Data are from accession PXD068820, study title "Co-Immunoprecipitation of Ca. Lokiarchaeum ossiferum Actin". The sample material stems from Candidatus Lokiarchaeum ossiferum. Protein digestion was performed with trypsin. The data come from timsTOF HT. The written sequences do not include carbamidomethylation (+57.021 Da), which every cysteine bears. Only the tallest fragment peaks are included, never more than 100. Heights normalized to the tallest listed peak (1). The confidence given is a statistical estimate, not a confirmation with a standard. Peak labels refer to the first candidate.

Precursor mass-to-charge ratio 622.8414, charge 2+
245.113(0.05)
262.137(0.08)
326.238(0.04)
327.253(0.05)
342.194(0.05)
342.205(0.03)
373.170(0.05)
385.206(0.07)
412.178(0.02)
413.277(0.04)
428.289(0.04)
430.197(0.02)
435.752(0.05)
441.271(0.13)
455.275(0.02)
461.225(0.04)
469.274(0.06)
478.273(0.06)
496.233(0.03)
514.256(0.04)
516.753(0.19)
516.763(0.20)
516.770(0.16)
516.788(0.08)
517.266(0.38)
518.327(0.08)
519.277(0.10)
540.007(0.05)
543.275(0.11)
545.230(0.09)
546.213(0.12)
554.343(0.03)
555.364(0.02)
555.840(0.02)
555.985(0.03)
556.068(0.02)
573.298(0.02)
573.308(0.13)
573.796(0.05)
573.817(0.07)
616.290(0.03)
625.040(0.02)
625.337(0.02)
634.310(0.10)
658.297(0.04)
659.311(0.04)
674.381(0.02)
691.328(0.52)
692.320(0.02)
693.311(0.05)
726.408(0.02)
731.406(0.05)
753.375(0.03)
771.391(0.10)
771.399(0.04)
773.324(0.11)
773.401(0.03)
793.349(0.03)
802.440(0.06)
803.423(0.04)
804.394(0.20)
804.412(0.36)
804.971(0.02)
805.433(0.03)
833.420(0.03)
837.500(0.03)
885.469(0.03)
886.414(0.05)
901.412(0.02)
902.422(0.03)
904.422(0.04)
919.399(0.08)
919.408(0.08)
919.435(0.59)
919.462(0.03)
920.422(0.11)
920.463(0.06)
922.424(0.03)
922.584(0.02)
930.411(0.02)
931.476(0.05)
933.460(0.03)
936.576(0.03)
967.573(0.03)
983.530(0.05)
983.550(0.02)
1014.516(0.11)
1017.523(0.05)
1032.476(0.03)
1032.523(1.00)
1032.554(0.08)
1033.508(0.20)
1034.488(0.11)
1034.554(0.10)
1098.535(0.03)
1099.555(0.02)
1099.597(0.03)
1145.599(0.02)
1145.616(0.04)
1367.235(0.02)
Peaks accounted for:
  262.137 y2 +DK
  519.277 y4 +KE
  634.310 y5 +D
  691.328 y6 +G
  804.412 y7 +L
  919.435 y8 +D
  1032.523 y9 +L
  516.763 y9^2
  1145.599 y10 +I
  573.308 y10^2
  326.238 b3 +VIL
  441.271 b4 +D
  726.408 b7 +LGD
  983.550 b9 +KE
  245.113 y2-NH3
  373.170 y3-H2O
  616.290 y5-H2O
  901.412 y8-H2O
  902.422 y8-NH3
  1014.516 y9-H2O
  413.277 a4
  342.205 ILD internal
  430.197 GDKE internal
Candidate: VILDLGDKEDK (confidence 99%)
Chemical formula: C54H93N13O20 | Precursor error: +1.8 ppm | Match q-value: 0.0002 | From protein: Ribonuclease PH (NEF87_002550, A0ABY6HS78) | Residues: 176-186 | Residues whose order the peaks leave open: K8-E9, D10-K11